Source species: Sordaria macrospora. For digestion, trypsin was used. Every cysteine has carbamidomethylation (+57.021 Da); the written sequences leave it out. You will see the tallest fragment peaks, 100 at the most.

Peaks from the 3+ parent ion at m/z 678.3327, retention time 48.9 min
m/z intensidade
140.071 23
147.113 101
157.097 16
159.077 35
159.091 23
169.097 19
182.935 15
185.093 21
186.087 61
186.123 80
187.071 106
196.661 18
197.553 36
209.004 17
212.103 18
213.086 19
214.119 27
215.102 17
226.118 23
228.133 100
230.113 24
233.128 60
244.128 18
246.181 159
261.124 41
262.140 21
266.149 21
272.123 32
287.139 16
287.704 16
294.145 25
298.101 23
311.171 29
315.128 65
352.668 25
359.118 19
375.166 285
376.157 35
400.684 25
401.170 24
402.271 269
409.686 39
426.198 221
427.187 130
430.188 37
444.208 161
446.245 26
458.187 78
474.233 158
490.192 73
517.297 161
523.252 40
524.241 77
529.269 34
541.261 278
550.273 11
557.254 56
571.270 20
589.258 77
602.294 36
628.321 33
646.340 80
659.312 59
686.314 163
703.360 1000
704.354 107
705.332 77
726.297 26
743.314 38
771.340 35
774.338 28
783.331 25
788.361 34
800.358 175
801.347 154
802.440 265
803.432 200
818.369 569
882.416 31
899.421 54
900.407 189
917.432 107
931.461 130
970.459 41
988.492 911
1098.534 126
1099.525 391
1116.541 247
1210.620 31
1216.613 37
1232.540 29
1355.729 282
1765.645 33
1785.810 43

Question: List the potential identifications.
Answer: QTVDPYNVQGEVGEDGVVK
Posterior probability: 99%

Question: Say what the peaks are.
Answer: 147.113: y(1), 246.181: y(2), 402.271: y(4), 517.297: y(5), 646.340: y(6), 703.360: y(7), 988.492: y(10), 230.113: b(2), 444.208: b(4), 541.261: b(5), 818.369: b(7), 917.432: b(8), 1098.534: y(11)-H2O, 1099.525: y(11)-NH3, 212.103: b(2)-H2O, 213.086: b(2)-NH3, 311.171: b(3)-H2O, 426.198: b(4)-H2O, 427.187: b(4)-NH3, 523.252: b(5)-H2O, 686.314: b(6)-H2O, 800.358: b(7)-H2O, 801.347: b(7)-NH3, 899.421: b(8)-H2O, 900.407: b(8)-NH3, 157.097: int VG, 159.077: int GE-CO, 186.087: int QG, 186.123: int NV-CO, 187.071: int GE, 214.119: int NV, 215.102: int VD, 228.133: int VQ, 233.128: int PY-CO, 261.124: int PY, 272.123: int DGV, 315.128: int QGE, 359.118: int GEDG, 375.166: int PYN, 474.233: int PYNV, 490.192: int DPYN, 602.294: int PYNVQ, 659.312: int PYNVQG

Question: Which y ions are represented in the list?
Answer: y1, y2, y4, y5, y6, y7 and y10.